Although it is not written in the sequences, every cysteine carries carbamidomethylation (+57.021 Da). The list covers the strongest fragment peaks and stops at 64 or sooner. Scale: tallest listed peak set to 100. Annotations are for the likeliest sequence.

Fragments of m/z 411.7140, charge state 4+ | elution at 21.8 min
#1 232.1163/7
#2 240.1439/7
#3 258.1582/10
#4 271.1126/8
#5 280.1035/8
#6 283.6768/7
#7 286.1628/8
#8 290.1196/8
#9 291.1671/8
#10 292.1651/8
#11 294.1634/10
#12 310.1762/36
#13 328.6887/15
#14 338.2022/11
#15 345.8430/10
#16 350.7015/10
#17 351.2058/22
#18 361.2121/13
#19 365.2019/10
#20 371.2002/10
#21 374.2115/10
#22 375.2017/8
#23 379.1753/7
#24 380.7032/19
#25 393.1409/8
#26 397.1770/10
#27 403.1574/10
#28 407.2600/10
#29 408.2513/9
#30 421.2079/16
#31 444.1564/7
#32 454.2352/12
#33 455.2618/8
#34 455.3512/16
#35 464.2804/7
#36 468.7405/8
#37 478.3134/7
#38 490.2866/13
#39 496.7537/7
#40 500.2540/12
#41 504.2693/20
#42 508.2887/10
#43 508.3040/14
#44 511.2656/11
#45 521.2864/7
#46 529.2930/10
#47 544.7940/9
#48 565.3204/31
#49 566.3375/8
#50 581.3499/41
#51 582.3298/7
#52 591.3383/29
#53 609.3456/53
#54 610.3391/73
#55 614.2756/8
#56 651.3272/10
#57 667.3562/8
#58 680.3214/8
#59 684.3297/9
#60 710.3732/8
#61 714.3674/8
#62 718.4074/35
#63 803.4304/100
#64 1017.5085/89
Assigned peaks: 292.17 y2-H2O; 294.16 b2; 310.18 y2; 345.84 b9 3+; 421.21 y7 2+; 490.29 b4-H2O; 508.30 b4; 581.35 a5; 591.34 b5-H2O; 609.35 b5; 710.37 y6; 803.43 b7; 1017.51 b9-H2O
Ranking: {"RHLTTHGMTVAEYK": "almost certain"}
PTMs: none; Formula: C71H114N22O21S; Organism: Caulobacter vibrioides; Measured neutral mass: 1642.827 Da

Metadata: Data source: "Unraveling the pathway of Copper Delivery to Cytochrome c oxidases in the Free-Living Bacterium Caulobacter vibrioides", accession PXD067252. The sample originates from Caulobacter vibrioides NA1000. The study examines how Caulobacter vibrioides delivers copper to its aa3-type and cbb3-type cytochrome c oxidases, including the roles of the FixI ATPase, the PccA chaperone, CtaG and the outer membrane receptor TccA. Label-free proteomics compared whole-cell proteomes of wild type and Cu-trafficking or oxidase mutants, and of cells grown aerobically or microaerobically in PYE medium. Recorded for this sample: strain: NA1000; material: whole cells. The proteins had been digested by trypsin. MS instrument: timsTOF Pro.